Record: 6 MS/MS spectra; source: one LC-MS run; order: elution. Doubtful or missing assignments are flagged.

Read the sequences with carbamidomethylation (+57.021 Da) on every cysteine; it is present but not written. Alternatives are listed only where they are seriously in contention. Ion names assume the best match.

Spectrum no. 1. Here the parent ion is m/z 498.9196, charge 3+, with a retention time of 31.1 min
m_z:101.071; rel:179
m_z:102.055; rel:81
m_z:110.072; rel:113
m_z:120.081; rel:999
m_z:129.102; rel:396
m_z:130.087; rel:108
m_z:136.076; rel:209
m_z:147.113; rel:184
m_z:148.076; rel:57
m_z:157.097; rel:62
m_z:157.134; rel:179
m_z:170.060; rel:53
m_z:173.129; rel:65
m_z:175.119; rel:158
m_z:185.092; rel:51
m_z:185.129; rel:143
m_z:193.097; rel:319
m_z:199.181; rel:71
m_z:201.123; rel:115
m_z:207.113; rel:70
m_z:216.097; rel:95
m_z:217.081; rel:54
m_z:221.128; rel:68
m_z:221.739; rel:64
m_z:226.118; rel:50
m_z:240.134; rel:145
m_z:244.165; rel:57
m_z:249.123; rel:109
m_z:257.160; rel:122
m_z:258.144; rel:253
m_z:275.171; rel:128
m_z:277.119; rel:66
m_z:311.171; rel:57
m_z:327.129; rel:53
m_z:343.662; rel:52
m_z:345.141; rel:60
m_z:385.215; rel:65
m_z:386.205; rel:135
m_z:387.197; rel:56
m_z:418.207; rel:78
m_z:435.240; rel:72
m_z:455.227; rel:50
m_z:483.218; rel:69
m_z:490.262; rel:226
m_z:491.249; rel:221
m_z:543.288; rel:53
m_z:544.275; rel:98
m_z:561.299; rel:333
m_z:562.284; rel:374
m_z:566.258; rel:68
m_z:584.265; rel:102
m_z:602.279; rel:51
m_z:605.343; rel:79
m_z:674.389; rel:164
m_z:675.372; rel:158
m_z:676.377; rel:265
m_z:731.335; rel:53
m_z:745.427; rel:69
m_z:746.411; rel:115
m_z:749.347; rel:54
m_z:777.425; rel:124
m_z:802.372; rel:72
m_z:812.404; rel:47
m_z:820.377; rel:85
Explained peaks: immonium Q (101.071), a1+ (102.055), immonium F (120.081), y1-H2O+ (129.102), y1-NH3+ (130.087), y1+ (147.113), internal-AL-CO (157.134), b3-NH3++ (185.092), internal-AL (185.129), internal-DT (217.081), internal-TF-CO (221.128), b2-H2O+ (240.134), internal-TF (249.123), y2-H2O+ (257.160), b2+ (258.144), y2+ (275.171), internal-QDT-H2O (327.129), internal-QDT (345.141), b3+ (386.205), b4-H2O+ (483.218), y4+ (491.249), y5-H2O+ (544.275), y5+ (562.284), b5-H2O+ (584.265), b5+ (602.279), y6+ (675.372), b6-H2O+ (731.335), y7+ (746.411), b6+ (749.347), b7-H2O+ (802.372), b7+ (820.377)
Peptide matches: {"EKQDTFALASQ[Deamidated]QK": "95%"}
Share of listed intensity explained: 58%
Backbone bonds with an ion: 9 of 12
Species: Homo sapiens
Measured neutral mass: 1493.737 Da
Order not fixed by the main ion series: E1-K2, D4-T5, S10-Q11

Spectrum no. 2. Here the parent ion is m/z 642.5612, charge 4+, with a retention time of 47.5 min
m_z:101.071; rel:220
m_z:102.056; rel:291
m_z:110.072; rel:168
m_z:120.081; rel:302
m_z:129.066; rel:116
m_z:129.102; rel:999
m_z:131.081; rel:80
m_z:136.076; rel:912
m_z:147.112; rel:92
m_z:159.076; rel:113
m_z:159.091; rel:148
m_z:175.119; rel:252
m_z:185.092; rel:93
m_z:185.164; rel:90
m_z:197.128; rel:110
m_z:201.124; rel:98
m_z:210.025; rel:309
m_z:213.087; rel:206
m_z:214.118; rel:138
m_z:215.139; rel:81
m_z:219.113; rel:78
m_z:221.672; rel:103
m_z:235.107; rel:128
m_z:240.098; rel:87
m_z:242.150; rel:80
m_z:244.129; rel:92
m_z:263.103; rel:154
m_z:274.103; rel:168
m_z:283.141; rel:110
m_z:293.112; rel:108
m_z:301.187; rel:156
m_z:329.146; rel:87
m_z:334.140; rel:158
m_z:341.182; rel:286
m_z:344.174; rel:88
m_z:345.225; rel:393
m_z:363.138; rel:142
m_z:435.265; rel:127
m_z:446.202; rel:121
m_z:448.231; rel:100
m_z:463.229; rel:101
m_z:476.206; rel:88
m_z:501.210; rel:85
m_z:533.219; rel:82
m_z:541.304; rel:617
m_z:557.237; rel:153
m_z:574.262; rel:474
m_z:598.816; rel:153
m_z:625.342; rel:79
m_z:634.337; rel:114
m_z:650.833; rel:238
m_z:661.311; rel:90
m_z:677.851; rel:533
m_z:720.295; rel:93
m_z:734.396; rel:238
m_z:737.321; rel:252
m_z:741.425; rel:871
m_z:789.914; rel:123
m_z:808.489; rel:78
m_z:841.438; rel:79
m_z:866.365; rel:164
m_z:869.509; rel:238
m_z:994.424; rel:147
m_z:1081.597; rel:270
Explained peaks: immonium Q (101.071), immonium E (102.056), immonium Y (136.076), y1+ (175.119), internal-SAD (274.103), internal-PDK (341.182), y3+ (345.225), y8++ (435.265), y10++ (541.304), y11++ (598.816), y12++ (634.337), y13++ (677.851), y14++ (734.396), y7+ (741.425), y15-NH3++ (789.914), y10+ (1081.597)
Peptide matches: {"[Acetyl]-M[Oxidation]QAYQYEQISADPDKPLADGIR": "90%"}
Share of listed intensity explained: 43%
Backbone bonds with an ion: 9 of 21
Species: Homo sapiens
Measured neutral mass: 2566.216 Da
Order not fixed by the main ion series: M1-Q8, P13-D14, P16-D19, G20-I21

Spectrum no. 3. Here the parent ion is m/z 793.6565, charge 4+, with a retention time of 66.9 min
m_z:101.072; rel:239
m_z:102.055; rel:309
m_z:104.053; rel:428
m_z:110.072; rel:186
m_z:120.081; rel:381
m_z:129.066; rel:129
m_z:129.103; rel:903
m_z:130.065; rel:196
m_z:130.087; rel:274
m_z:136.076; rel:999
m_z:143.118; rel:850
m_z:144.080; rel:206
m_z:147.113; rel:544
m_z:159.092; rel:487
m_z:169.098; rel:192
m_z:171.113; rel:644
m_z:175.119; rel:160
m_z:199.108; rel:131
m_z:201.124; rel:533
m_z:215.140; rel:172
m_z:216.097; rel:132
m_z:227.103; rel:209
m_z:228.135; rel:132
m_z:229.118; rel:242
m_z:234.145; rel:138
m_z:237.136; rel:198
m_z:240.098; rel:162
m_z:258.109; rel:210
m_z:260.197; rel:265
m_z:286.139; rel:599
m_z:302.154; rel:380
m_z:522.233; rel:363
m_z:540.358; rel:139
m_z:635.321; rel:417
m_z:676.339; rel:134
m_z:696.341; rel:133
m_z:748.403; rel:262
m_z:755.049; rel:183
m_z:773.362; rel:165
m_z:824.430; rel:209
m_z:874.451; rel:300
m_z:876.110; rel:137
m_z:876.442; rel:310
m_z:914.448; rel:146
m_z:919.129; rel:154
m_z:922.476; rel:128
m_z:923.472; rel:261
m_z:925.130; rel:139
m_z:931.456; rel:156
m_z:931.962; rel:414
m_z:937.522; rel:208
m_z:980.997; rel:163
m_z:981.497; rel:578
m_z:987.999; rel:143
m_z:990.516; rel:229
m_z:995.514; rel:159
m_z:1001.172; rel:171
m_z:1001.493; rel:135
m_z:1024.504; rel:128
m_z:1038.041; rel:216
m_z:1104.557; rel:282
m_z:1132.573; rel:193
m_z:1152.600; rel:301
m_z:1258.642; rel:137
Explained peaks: immonium Q (101.072), immonium E (102.055), y1-H2O+ (129.103), y1-NH3+ (130.087), a2+ (143.118), y1+ (147.113), b2+ (171.113), y2+ (234.145), b3+ (286.139), y4+ (522.233), y5+ (635.321), y6+ (748.403), y16++ (987.999), y9+ (1104.557)
Peptide matches: {"VADLEQENALLKDEKEQLNNQILCQSK picked at isotope +1": "85%"}
Share of listed intensity explained: 33%
Backbone bonds with an ion: 9 of 26
Species: Homo sapiens
Measured neutral mass: 3170.597 Da (M+1 peak)
Order not fixed by the main ion series: V1-A2, L4-L11, K12-L18, N19-Q21, C24-Q25

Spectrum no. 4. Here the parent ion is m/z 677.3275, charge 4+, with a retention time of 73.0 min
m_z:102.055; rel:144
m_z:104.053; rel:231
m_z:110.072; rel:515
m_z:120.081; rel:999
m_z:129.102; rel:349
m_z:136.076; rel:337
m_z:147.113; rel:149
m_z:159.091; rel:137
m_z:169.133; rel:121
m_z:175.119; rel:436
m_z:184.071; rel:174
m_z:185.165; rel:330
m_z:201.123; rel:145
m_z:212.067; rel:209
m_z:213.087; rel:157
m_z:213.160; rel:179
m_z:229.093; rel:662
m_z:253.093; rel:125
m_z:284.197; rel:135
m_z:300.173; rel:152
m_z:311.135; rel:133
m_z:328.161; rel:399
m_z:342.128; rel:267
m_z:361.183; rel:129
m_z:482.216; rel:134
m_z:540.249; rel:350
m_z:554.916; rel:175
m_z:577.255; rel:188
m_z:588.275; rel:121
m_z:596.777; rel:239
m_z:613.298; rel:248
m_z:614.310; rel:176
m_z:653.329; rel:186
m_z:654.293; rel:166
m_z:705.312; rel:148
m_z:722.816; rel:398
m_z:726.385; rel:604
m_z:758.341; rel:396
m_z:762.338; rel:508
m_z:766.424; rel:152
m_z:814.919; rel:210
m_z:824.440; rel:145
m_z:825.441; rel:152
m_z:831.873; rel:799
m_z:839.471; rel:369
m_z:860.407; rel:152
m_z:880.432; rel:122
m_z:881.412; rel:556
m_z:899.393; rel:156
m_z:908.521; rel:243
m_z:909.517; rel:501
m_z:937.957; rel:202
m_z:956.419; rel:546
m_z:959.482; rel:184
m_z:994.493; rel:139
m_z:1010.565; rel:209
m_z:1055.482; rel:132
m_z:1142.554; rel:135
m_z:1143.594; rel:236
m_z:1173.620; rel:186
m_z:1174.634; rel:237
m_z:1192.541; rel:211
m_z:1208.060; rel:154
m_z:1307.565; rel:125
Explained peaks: immonium E (102.055), immonium M (104.053), immonium H (110.072), immonium F (120.081), y1+ (175.119), internal-LV-CO (185.165), internal-LV (213.160), internal-HD (253.093), y3+ (361.183), y13+++ (482.216), y15+++ (554.916), y5+ (577.255), y11++ (596.777), y12++ (654.293), y6+ (705.312), y13++ (722.816), y14++ (758.341), y7+ (762.338), y15++ (831.873), y16++ (881.412), y8+ (899.393), y17++ (937.957), y9+ (956.419), y18++ (994.493), y10+ (1055.482), b10-H2O+ (1173.620), y11+ (1192.541), y12+ (1307.565)
Peptide matches: {"[Acetyl]-M[Oxidation]LMGLDLLVFAHDHVGHGQSEGER": "75%", "[Acetyl]-MLM[Oxidation]GLDLLVFAHDHVGHGQSEGER": "25%"}
Species: Homo sapiens
Measured neutral mass: 2705.281 Da

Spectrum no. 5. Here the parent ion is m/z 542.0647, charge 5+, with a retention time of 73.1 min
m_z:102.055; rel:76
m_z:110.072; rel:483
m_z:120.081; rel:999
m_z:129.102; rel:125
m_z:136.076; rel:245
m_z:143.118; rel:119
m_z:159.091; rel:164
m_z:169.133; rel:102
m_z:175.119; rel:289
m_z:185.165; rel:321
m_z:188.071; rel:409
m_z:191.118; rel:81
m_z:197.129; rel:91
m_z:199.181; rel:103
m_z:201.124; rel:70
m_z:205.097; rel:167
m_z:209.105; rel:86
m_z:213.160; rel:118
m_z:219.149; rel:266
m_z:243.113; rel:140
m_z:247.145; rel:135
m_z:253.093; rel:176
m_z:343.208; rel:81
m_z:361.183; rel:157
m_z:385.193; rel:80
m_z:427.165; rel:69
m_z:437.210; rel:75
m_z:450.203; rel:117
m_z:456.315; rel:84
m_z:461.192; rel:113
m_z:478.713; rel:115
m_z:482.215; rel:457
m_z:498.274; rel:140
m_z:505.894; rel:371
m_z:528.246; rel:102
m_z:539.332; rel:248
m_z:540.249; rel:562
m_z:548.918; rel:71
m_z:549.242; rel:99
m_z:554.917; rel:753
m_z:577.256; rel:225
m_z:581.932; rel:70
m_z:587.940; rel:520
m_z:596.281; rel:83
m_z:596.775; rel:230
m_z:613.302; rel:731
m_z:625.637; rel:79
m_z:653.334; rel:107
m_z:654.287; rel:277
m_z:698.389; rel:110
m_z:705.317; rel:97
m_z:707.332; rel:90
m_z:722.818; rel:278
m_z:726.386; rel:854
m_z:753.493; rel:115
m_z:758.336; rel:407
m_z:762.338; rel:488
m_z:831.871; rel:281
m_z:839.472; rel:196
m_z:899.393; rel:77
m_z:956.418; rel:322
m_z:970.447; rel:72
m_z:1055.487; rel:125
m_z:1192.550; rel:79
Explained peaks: immonium E (102.055), immonium H (110.072), immonium F (120.081), y1+ (175.119), internal-LV-CO (185.165), internal-AH (209.105), internal-LV (213.160), internal-VF-CO (219.149), internal-VF (247.145), internal-HD (253.093), y3+ (361.183), y8++ (450.203), internal-AHDH (461.192), y9++ (478.713), y13+++ (482.215), y14+++ (505.894), y10++ (528.246), y15+++ (554.917), y5+ (577.256), y16+++ (587.940), y11++ (596.775), y17+++ (625.637), y12++ (654.287), y6+ (705.317), y13++ (722.818), y14++ (758.336), y7+ (762.338), y15++ (831.871), y8+ (899.393), y9+ (956.418), y10+ (1055.487), y11+ (1192.550)
Peptide matches: {"[Acetyl]-M[Oxidation]LMGLDLLVFAHDHVGHGQSEGER": "55%", "[Acetyl]-MLM[Oxidation]GLDLLVFAHDHVGHGQSEGER": "35%"}
Species: Homo sapiens
Measured neutral mass: 2705.287 Da

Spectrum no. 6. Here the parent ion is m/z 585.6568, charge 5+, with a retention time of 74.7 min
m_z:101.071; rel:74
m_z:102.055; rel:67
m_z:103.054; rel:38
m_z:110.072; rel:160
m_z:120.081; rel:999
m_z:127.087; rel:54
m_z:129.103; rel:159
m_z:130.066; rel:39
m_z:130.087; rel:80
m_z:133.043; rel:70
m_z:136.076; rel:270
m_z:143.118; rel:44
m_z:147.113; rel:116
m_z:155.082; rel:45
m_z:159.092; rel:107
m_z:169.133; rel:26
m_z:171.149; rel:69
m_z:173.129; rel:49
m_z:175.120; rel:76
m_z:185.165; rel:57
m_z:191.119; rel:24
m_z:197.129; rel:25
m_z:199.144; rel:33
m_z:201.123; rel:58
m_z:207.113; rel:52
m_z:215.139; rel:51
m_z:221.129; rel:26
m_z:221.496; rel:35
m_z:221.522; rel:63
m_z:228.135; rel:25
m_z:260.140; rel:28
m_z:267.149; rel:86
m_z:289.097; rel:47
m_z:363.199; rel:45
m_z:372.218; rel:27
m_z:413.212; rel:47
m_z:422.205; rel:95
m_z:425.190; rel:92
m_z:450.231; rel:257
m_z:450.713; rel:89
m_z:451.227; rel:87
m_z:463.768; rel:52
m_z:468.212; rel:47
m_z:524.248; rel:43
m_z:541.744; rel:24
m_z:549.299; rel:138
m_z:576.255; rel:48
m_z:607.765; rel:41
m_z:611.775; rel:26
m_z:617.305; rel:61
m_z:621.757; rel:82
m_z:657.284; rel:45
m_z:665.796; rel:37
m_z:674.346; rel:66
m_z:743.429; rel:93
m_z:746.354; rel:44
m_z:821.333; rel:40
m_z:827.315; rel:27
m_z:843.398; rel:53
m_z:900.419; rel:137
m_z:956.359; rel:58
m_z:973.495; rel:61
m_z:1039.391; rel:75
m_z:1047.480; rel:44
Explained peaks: immonium Q (101.071), immonium E (102.055), immonium H (110.072), immonium F (120.081), internal-GP-CO (127.087), y1-H2O+ (129.103), y2-NH3++ (130.066), y1-NH3+ (130.087), immonium C(cam) (133.043), y1+ (147.113), internal-GP (155.082), immonium W (159.092), y3++ (207.113), a2+ (260.140), internal-QC (289.097), y3+ (413.212), y7++ (422.205), b3+ (425.190), y8++ (450.713), b7++ (468.212), y9++ (524.248), b8++ (541.744), y5+ (617.305), b9++ (621.757), b10++ (657.284), y6+ (746.354), b13-NH3++ (821.333), y7+ (843.398), y8+ (900.419), y9+ (1047.480)
Peptide matches: {"TWHPEHFFCAQCGAFFGPEGFHEK picked at isotope +1": "90%"}
Share of listed intensity explained: 58%
Backbone bonds with an ion: 12 of 23
Species: Homo sapiens
Measured neutral mass: 2923.248 Da (M+1 peak)
Order not fixed by the main ion series: T1-H3, P4-F7, Q11-F15, G20-F21, H22-E23

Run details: Taxon: Homo sapiens. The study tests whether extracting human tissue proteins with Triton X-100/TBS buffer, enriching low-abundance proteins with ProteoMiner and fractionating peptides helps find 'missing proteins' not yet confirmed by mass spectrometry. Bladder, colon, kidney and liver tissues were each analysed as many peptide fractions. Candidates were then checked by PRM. Sample details: material: liver tissue; method: LC-MS/MS, Q Exactive HF. Proteolysis: trypsin. The spectra were recorded with HCD fragmentation.